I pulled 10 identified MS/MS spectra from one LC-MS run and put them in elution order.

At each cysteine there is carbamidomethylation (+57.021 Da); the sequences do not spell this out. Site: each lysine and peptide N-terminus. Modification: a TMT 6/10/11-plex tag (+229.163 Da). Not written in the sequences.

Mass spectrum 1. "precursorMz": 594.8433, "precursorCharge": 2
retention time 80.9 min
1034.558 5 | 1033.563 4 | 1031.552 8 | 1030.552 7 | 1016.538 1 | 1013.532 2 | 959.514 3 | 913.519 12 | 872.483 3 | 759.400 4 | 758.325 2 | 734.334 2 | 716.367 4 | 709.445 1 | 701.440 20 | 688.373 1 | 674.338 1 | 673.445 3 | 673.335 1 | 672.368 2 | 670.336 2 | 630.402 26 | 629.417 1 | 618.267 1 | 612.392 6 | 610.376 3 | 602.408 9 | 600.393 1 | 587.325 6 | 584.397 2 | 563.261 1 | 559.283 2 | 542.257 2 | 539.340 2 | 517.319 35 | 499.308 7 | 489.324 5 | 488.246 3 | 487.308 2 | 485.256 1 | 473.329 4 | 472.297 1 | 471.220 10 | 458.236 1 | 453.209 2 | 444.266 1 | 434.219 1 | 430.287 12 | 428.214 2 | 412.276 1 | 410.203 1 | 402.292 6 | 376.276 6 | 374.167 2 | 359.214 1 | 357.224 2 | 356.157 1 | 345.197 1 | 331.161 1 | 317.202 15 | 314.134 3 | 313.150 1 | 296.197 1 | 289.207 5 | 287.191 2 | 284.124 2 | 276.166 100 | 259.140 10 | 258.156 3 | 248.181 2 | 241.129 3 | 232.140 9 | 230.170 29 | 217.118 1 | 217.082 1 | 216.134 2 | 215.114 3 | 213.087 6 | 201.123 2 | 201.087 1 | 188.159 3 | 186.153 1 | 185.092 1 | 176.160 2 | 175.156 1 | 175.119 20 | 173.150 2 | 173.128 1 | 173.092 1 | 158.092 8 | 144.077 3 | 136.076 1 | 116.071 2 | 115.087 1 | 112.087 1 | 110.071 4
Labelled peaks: 175.119 y1 +R, 276.166 y2 +T, 672.368 y6, 759.400 y7 +S, 872.483 y8 +L, 317.202 b1 +S, 430.287 b2 +L, 517.319 b3 +S, 913.519 b7, 158.092 y1-NH3, 258.156 y2-H2O, 259.140 y2-NH3, 412.276 b2-H2O, 499.308 b3-H2O, 289.207 a1, 402.292 a2, 489.324 a3, 173.128 int. LS-CO, 201.123 int. LS, 112.087 immonium R-NH3, 230.170 whole tag
Leading candidate: SLSTPPTTR
Reliability: very likely, 90%
Modified residues: only the fixed ones | Elemental formula: C48[13C]4H90N13[15N]O17
Likely interfering peptide: ELDEATESNEAMGR (3+, m/z 594.28): 232.140 y2, 434.219 y4, 472.297 b2, 563.261 y5, 587.325 b3, 716.367 b4

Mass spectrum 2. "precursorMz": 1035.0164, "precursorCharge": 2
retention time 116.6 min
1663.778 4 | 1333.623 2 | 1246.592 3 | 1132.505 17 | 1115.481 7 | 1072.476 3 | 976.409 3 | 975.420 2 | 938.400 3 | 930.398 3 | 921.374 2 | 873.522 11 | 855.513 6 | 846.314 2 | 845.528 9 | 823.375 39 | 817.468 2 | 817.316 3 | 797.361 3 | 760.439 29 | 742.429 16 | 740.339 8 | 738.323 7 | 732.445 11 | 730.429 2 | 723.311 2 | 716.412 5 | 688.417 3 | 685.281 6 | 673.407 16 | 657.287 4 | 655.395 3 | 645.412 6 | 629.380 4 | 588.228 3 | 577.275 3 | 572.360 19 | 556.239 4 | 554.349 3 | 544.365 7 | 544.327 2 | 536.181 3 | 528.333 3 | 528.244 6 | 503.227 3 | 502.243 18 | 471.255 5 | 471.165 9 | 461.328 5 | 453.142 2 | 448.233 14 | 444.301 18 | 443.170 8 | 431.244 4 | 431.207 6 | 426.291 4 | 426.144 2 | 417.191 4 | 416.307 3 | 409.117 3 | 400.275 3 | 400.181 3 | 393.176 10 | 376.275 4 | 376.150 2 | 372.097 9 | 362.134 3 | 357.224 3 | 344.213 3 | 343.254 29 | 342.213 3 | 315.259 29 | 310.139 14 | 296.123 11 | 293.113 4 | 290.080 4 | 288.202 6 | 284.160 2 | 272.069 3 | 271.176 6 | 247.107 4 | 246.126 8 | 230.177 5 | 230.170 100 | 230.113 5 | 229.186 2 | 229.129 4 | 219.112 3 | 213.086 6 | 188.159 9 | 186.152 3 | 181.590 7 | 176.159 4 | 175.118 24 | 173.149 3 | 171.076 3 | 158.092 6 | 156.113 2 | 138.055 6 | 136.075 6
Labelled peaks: 175.118 y1 +R, 288.202 y2 +L, 448.233 y3 +C, 577.275 y4 +E, 740.339 y5 +Y, 343.254 b1 +I, 444.301 b2 +T, 572.360 b3 +Q, 673.407 b4 +T, 760.439 b5 +S, 873.522 b6 +L, 158.092 y1-NH3, 271.176 y2-NH3, 431.207 y3-NH3, 723.311 y5-NH3, 823.375 y6-CH4SO, 938.400 y7-CH4SO, 1132.505 y9-CH4SO, 426.291 b2-H2O, 554.349 b3-H2O, 655.395 b4-H2O, 742.429 b5-H2O, 855.513 b6-H2O, 315.259 a1, 416.307 a2, 544.365 a3, 645.412 a4, 732.445 a5, 845.528 a6, 310.139 int. PPD, 453.142 int. YEC, 136.075 immonium Y, 230.170 whole tag
Leading candidate: ITQTSLPPDM[Oxidation]YECLR
Reliability: near certain, 99%
Modified residues: oxidation on M10 | Elemental formula: C86[13C]4H146N21[15N]O29S2

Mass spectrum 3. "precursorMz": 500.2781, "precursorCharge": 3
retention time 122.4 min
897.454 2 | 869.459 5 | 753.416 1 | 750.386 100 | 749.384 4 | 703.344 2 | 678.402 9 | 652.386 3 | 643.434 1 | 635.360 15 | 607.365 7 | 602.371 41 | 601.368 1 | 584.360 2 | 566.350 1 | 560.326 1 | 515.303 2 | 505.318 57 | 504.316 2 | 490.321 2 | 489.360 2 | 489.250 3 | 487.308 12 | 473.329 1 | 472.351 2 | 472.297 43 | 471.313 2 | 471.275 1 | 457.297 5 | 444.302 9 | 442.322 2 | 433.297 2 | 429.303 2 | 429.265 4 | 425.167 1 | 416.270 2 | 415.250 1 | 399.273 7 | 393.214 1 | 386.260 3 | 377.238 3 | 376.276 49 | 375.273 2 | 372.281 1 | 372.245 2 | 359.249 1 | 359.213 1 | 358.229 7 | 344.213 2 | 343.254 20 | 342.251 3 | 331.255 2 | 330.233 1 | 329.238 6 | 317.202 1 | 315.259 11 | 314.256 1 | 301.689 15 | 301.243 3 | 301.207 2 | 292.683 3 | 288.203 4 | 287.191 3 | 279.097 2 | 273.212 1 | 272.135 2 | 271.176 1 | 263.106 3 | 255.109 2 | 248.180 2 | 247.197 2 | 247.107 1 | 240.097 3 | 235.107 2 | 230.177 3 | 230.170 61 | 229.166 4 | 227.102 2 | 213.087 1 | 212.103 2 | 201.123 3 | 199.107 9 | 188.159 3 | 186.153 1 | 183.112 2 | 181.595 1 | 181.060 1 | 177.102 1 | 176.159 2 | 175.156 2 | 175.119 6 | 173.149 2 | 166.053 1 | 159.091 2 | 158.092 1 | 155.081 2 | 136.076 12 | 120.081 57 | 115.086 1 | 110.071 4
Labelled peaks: 376.276 y1 +K, 505.318 y2 +E, 602.371 y3 +P, 301.689 y3++, 343.254 b1 +L, 472.297 b2 +E, 635.360 b3 +Y, 750.386 b4 +D, 897.454 b5 +F, 359.249 y1-NH3, 487.308 y2-H2O, 584.360 y3-H2O, 292.683 y3-H2O++, 315.259 a1, 444.302 a2, 607.365 a3, 869.459 a5, 199.107 int. PE-CO, 227.102 int. PE, 279.097 int. YD, 120.081 immonium F, 136.076 immonium Y, 230.170 whole tag
Leading candidate: LEYDFPEK
Reliability: near certain, 99%
Modified residues: only the fixed ones | Elemental formula: C65[13C]8H109N11[15N]2O20

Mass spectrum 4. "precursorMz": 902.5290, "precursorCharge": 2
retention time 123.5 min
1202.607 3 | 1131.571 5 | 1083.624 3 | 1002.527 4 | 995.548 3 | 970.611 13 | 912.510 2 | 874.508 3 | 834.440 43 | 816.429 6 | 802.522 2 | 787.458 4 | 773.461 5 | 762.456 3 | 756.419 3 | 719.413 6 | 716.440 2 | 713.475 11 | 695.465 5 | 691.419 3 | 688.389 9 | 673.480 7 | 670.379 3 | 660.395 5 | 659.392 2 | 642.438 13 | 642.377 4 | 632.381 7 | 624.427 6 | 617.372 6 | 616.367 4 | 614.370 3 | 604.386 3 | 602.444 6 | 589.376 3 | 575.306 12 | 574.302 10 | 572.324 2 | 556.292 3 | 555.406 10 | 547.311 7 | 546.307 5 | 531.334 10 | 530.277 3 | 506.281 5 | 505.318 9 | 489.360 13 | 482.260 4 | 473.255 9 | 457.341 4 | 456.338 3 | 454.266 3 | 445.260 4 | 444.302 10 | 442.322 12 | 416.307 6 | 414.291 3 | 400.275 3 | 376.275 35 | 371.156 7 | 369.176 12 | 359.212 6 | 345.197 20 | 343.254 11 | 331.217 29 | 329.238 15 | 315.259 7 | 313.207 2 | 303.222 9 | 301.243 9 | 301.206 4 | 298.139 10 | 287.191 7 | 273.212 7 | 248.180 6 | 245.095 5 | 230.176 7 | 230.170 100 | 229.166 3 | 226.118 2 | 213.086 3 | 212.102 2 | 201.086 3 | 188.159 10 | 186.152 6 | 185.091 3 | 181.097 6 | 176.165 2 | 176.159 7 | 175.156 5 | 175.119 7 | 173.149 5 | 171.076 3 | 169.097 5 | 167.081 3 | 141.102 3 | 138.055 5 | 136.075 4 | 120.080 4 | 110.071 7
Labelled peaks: 376.275 y1 +K, 489.360 y2 +I, 602.444 y3 +L, 673.480 y4 +A, 802.522 y5 +E, 970.611 y7 +PA, 331.217 b1 +T, 444.302 b2 +I, 531.334 b3 +S, 632.381 b4 +T, 719.413 b5 +S, 834.440 b6 +D, 1002.527 b8 +PA, 1131.571 b9 +E, 1202.607 b10 +A, 614.370 b4-H2O, 816.429 b6-H2O, 303.222 a1, 416.307 a2, 604.386 a4, 691.419 a5, 298.139 int. PAE, 369.176 int. PAEA, 371.156 int. SDPA, 482.260 int. PAEAL, 230.170 whole tag
Leading candidate: TISTSDPAEALIK
Reliability: near certain, 99%
Modified residues: only the fixed ones | Elemental formula: C74[13C]8H140N16[15N]2O26

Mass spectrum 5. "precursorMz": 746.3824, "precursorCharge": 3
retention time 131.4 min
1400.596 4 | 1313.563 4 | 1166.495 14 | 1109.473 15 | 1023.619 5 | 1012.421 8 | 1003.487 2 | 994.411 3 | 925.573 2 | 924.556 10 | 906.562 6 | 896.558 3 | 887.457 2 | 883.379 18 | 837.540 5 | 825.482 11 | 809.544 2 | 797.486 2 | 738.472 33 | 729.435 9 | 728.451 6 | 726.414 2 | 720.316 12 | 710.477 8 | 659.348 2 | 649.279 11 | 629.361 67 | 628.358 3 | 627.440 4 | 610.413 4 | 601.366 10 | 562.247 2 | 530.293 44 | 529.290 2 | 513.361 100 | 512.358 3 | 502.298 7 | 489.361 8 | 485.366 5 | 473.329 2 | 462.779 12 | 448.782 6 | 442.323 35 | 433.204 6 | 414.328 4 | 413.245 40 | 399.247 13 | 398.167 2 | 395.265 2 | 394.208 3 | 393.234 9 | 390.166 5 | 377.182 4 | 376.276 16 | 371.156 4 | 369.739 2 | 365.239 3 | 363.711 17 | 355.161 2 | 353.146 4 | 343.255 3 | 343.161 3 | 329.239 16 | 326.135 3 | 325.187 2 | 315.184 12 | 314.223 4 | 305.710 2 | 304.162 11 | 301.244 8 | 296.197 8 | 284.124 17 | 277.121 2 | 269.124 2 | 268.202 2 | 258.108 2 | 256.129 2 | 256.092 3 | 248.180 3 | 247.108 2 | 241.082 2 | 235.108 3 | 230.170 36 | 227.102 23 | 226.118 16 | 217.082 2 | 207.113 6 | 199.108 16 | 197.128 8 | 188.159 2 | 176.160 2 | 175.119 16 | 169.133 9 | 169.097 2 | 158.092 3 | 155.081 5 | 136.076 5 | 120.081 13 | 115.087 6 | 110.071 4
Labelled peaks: 175.119 y1 +R, 304.162 y2 +E, 433.204 y3 +E, 562.247 y4 +E, 649.279 y5 +S, 720.316 y6 +A, 883.379 y7 +Y, 1012.421 y8 +E, 1109.473 y9 +P, 1166.495 y10 +G, 1313.563 y11 +F, 1400.596 y12 +S, 329.239 b1 +V, 442.323 b2 +L, 513.361 b3 +A, 610.413 b4 +P, 738.472 b5 +Q, 837.540 b6 +V, 158.092 y1-NH3, 994.411 y8-H2O, 906.562 b7-H2O, 301.244 a1, 414.328 a2, 485.366 a3, 710.477 a5, 809.544 a6, 284.124 int. GPE, 325.187 int. PQV, 390.166 int. PEY, 120.081 immonium F, 136.076 immonium Y, 230.170 whole tag
Leading candidate: VLAPQVSFGPEYASEEER
Reliability: near certain, 99%
Modified residues: only the fixed ones | Elemental formula: C97[13C]4H154N23[15N]O33

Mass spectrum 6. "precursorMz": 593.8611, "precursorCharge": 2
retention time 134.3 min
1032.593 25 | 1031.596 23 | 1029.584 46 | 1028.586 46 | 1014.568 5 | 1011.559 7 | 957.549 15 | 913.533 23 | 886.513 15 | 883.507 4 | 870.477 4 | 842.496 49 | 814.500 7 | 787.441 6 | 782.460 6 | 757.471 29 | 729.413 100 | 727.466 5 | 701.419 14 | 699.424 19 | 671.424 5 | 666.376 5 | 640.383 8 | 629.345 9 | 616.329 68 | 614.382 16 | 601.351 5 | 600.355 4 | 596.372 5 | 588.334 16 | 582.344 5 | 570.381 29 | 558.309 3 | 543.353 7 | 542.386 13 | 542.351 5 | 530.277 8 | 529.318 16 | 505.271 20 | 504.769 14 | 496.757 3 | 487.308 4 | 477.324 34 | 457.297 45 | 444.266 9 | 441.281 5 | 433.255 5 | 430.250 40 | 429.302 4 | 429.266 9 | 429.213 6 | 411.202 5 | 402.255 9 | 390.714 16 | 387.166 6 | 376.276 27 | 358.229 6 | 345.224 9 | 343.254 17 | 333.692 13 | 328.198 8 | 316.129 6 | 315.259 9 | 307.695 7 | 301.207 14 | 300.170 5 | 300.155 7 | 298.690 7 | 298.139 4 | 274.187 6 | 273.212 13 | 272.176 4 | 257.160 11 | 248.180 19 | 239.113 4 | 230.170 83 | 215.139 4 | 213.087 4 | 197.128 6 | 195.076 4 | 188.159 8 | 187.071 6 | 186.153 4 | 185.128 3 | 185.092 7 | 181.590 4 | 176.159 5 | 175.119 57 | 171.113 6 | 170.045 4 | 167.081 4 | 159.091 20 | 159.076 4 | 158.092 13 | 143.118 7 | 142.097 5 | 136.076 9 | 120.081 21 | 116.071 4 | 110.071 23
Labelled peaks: 175.119 y1 +R, 274.187 y2 +V, 345.224 y3 +A, 757.471 y6 +WLL, 886.513 y7 +E, 301.207 b1 +A, 430.250 b2 +E, 616.329 b3 +W, 729.413 b4 +L, 842.496 b5 +L, 913.533 b6 +A, 158.092 y1-NH3, 257.160 y2-NH3, 328.198 y3-NH3, 441.281 y4-NH3, 273.212 a1, 402.255 a2, 588.334 a3, 701.419 a4, 814.500 a5, 411.202 int. EWL-H2O, 429.213 int. EWL, 159.091 immonium W, 230.170 whole tag
Leading candidate: AEWLLAVR
Reliability: near certain, 99%
Modified residues: only the fixed ones | Elemental formula: C53[13C]4H92N13[15N]O13 | Source protein: 4'-phosphopantetheinyl transferase N-terminal domain-containing protein (A0A4X1TGS4) | Position in protein: 31-38 | Organism: Sus scrofa

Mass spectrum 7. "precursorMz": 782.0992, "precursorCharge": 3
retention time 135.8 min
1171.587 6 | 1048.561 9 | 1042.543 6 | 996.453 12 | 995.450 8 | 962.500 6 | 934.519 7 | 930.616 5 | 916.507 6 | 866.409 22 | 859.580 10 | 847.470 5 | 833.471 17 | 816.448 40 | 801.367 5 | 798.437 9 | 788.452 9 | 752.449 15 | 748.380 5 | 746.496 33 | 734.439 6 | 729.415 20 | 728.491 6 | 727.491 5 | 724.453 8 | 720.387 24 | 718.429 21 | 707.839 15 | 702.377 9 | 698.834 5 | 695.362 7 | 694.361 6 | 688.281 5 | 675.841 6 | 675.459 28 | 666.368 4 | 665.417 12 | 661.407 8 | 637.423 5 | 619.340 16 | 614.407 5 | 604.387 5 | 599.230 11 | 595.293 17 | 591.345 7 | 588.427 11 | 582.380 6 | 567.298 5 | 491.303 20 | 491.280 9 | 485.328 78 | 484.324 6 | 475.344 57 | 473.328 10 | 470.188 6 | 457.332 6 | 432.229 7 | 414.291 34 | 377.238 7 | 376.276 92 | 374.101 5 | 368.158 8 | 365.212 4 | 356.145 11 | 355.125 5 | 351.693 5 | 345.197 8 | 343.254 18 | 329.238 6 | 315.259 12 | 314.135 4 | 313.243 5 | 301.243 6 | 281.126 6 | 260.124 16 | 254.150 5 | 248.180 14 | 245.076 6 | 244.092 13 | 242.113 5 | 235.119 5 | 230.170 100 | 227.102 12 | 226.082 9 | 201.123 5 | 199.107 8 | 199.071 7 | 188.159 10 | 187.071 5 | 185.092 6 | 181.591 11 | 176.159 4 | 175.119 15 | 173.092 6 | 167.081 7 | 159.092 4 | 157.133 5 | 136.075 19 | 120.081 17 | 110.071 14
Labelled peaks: 376.276 y1 +K, 475.344 y2 +V, 588.427 y3 +I, 675.459 y4 +S, 746.496 y5 +A, 859.580 y6 +I, 930.616 y7 +A, 343.254 b1 +I, 414.291 b2 +A, 485.328 b3 +A, 582.380 b4 +P, 729.415 b5 +M[Oxidation], 816.448 b6 +S, 1042.543 b8 +PE, 1171.587 b9 +E, 728.491 y5-H2O, 665.417 b5-CH4SO, 752.449 b6-CH4SO, 798.437 b6-H2O, 315.259 a1, 457.332 a3, 788.452 a6, 314.135 int. SPE, 356.145 int. PEE, 470.188 int. PEEN, 599.230 int. PEENE, 230.170 whole tag
Leading candidate: IAAPM[Oxidation]SPEENEAIASIVK
Reliability: near certain, 99%
Modified residues: oxidation on M5 | Elemental formula: C97[13C]8H176N22[15N]2O33S

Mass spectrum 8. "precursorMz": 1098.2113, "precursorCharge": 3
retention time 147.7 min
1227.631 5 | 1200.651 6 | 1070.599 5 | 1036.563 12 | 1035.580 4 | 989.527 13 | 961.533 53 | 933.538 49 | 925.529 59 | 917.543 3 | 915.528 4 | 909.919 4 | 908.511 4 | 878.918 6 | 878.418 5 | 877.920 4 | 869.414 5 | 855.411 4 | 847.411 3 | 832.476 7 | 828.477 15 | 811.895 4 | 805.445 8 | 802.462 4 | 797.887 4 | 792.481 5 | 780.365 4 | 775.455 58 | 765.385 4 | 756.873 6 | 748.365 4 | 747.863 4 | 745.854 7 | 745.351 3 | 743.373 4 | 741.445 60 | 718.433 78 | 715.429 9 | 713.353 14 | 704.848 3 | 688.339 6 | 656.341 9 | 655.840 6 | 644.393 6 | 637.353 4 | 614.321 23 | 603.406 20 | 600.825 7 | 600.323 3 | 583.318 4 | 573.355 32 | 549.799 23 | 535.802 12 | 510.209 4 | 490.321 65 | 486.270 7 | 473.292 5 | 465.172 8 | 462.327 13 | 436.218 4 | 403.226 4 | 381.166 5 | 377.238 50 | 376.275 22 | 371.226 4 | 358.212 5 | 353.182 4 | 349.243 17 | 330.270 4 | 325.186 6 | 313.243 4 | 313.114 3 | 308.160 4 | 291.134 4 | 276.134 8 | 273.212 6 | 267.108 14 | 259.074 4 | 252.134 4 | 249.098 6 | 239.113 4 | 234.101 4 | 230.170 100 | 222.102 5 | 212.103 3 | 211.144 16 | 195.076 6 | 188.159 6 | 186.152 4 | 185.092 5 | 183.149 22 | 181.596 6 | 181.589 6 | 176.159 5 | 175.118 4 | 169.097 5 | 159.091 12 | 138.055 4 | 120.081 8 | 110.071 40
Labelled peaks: 376.275 y1 +K, 637.353 y3 +M[Oxidation]N, 805.445 y5 +PA, 403.226 y5++, 989.527 y7 +PS, 377.238 b1 +F, 490.321 b2 +I, 603.406 b3 +I, 718.433 b4 +D, 775.455 b5 +G, 961.533 b6 +W, 549.799 b7++ +H, 1227.631 b8 +E, 614.321 b8++, 745.351 b10++ +M[Oxidation]D, 909.919 b13++ +SQN, 473.292 y2-NH3, 573.355 y3-CH4SO, 644.393 y4-CH4SO, 741.445 y5-CH4SO, 371.226 y5-CH4SO++, 828.477 y6-CH4SO, 925.529 y7-CH4SO, 1200.651 y9-CH4SO, 349.243 a1, 462.327 a2, 933.538 a6, 169.097 int. PA, 183.149 int. PL-CO, 185.092 int. PS, 211.144 int. PL, 212.103 int. NP, 239.113 int. HE-CO, 249.098 int. HE-H2O, 267.108 int. HE, 276.134 int. FQ, 325.186 int. NPL, 353.182 int. PSPA, 358.212 int. PLF, 381.166 int. GWH, 486.270 int. PLFQ, 510.209 int. GWHE, 110.071 immonium H, 120.081 immonium F, 159.091 immonium W, 230.170 whole tag
Leading candidate: FIIDGWHEM[Oxidation]DSQNPLFQPSPAM[Oxidation]NK
Reliability: near certain, 99%
Modified residues: oxidation on M9 and oxidation on M22 | Elemental formula: C142[13C]8H224N34[15N]2O43S2 | Source protein: Hydroxyacyl-coenzyme A dehydrogenase, mitochondrial (HADH, P00348) | Position in protein: 272-295 | Organism: Sus scrofa

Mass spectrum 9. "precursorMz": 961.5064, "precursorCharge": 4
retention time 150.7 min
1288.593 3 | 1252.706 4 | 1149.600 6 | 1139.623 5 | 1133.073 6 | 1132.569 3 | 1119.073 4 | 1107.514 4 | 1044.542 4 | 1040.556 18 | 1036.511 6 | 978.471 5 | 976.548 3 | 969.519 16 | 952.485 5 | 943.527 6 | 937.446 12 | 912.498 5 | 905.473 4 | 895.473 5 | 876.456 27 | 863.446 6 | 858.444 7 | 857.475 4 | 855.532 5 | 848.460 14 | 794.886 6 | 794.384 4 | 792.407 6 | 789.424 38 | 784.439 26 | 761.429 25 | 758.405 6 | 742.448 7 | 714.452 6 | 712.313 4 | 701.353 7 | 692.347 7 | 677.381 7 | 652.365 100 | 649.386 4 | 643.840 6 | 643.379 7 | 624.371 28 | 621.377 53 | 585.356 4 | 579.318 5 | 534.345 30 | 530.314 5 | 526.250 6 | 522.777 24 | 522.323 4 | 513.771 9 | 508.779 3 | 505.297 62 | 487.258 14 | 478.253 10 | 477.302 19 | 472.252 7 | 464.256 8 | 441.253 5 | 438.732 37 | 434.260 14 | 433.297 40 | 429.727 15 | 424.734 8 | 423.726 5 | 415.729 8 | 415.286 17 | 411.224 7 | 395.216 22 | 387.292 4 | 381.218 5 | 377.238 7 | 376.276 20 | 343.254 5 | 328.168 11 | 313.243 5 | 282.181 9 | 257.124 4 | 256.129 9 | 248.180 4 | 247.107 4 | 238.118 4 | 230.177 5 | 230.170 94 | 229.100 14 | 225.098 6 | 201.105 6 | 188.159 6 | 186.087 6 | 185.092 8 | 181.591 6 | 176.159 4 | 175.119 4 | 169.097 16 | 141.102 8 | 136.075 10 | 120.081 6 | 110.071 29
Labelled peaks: 376.276 y1 +K, 433.297 y2 +G, 534.345 y3 +T, 621.377 y4 +S, 784.439 y5 +Y, 912.498 y6 +Q, 969.519 y7 +G, 1040.556 y8 +A, 1139.623 y9 +V, 1252.706 y10 +L, 377.238 b1 +F, 434.260 b2 +G, 505.297 b3 +A, 652.365 b4 +F, 789.424 b5 +H, 395.216 b5++, 876.456 b6 +S, 438.732 b6++, 487.258 b7++ +P, 1044.542 b8 +A, 522.777 b8++, 579.318 b9++ +L, 643.840 b10++ +E, 701.353 b11++ +D, 794.384 b13++ +AD, 1132.569 b17++, 415.286 y2-H2O, 895.473 y6-NH3, 952.485 y7-NH3, 858.444 b6-H2O, 429.727 b6-H2O++, 478.253 b7-H2O++, 513.771 b8-H2O++, 692.347 b11-H2O++, 477.302 a3, 624.371 a4, 761.429 a5, 848.460 a6, 141.102 int. PA-CO, 169.097 int. PA, 185.092 int. SP, 186.087 int. GQ, 201.105 int. PM-CO, 225.098 int. HS, 229.100 int. PM, 238.118 int. SPA-H2O, 256.129 int. SPA, 257.124 int. AGQ, 282.181 int. PAL, 328.168 int. PMV, 411.224 int. PALE, 441.253 int. PMVL, 526.250 int. PALED, 530.314 int. DGK, 643.379 int. GKPM, 677.381 int. FDGK, 110.071 immonium H, 120.081 immonium F, 136.075 immonium Y, 230.170 whole tag, 794.886 b13++ isotope, 1133.073 b17++ isotope
Leading candidate: FGAFHSPALEDADFDGKPMVLVAGQYSTGK
Reliability: near certain, 99%
Modified residues: only the fixed ones | Elemental formula: C167[13C]12H271N38[15N]3O50S

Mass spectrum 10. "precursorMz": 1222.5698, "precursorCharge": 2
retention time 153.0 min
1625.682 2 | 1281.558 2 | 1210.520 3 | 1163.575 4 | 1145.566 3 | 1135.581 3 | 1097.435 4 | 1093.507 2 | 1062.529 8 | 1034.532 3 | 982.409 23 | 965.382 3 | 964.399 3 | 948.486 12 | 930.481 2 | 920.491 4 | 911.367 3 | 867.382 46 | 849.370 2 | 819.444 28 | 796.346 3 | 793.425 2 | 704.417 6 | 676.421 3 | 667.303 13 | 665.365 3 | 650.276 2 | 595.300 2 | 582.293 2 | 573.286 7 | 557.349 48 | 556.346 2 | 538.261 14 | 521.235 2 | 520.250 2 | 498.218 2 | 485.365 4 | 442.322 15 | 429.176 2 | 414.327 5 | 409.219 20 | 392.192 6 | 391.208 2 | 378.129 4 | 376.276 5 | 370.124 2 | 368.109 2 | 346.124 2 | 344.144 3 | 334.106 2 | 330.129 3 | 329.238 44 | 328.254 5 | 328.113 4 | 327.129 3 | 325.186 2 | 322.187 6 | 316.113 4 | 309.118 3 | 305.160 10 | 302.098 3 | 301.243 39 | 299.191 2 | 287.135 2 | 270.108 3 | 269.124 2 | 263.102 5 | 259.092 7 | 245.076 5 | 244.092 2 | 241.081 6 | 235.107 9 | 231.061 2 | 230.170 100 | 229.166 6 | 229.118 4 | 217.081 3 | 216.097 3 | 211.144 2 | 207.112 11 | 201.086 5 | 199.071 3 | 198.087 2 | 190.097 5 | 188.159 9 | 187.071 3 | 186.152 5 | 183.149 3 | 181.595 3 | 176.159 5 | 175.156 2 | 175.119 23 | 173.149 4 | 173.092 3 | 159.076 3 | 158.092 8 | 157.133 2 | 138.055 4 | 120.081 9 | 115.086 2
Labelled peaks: 175.119 y1 +R, 322.187 y2 +F, 409.219 y3 +S, 538.261 y4 +E, 667.303 y5 +E, 796.346 y6 +E, 867.382 y7 +A, 982.409 y8 +D, 1097.435 y9 +D, 1210.520 y10 +L, 1281.558 y11 +A, 1625.682 y14 +ENT, 329.238 b1 +V, 442.322 b2 +I, 557.349 b3 +D, 704.417 b4 +F, 819.444 b5 +D, 948.486 b6 +E, 1062.529 b7 +N, 1163.575 b8 +T, 158.092 y1-NH3, 305.160 y2-NH3, 391.208 y3-H2O, 392.192 y3-NH3, 520.250 y4-H2O, 521.235 y4-NH3, 650.276 y5-NH3, 849.370 y7-H2O, 964.399 y8-H2O, 965.382 y8-NH3, 930.481 b6-H2O, 1145.566 b8-H2O, 301.243 a1, 414.327 a2, 676.421 a4, 920.491 a6, 1034.532 a7, 1135.581 a8, 159.076 int. DA-CO, 173.092 int. TA, 187.071 int. DA, 198.087 int. NT-H2O, 199.071 int. ES-H2O, 201.086 int. AE, 207.112 int. SF-CO, 216.097 int. NT, 217.081 int. ES, 229.118 int. ID, 231.061 int. DD, 235.107 int. SF, 241.081 int. EE-H2O, 244.092 int. EN, 245.076 int. DE, 259.092 int. EE, 263.102 int. DF, 269.124 int. NTA-H2O, 287.135 int. NTA, 302.098 int. DDA, 316.113 int. DAE, 328.113 int. EES-H2O, 330.129 int. AEE, 344.144 int. LDD, 346.124 int. EES, 378.129 int. DFD, 120.081 immonium F, 230.170 whole tag
Leading candidate: VIDFDENTALDDAEEESFR
Reliability: near certain, 99%
Modified residues: only the fixed ones | Elemental formula: C102[13C]4H159N24[15N]O41 | Source protein: Reticulocalbin-2 (RCN2, A0A4X1TWE4) | Position in protein: 130-148 | Organism: Sus scrofa

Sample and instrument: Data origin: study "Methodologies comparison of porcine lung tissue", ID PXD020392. This sample is of Sus scrofa domesticus origin. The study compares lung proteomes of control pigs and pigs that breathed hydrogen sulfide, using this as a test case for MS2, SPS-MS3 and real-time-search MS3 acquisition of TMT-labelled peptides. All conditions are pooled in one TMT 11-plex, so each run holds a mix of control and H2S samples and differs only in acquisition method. Recorded for this sample: material: lung tissue; tmt mix: control and hydrogen sulfide inhalation lung samples; fraction: fraction 4. The proteins were cleaved with trypsin. MS/MS on Orbitrap Fusion Lumos, fragmentation by HCD.